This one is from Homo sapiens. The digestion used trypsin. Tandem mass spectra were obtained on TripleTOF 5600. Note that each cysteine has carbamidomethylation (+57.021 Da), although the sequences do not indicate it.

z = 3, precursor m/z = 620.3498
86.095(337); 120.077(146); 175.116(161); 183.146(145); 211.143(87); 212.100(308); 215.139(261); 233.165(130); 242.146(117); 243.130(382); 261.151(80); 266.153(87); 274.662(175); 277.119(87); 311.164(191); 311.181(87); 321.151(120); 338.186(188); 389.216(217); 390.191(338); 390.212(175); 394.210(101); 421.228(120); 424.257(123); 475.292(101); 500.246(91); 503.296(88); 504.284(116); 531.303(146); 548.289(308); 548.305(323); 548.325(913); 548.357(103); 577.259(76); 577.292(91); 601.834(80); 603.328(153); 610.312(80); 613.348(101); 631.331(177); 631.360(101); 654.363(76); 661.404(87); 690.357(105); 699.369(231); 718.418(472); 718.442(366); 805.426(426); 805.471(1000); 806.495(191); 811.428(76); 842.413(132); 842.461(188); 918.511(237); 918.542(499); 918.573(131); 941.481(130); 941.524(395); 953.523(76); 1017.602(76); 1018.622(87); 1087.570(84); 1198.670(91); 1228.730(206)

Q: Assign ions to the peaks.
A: 175.116 = y1 +R, 338.186 = y2 +Y, 548.325 = y4 +PI, 274.662 = y4++, 661.404 = y5 +I, 718.418 = y6 +G, 805.471 = y7 +S, 918.542 = y8 +I, 1017.602 = y9 +V, 243.130 = b2 +LE, 503.296 = b4 +FI, 941.524 = b8, 1198.670 = b11 +ISG, 321.151 = y2-NH3, 531.303 = y4-NH3, 266.153 = y4-NH3++, 215.139 = a2, 475.292 = a4, 211.143 = int(IP), 277.119 = int(EF), 389.216 = int(FIQ), 424.257 = int(PNVI), 86.095 = immonium L/I

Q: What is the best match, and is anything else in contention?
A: LEFIQPNVISGIPIYR [99%]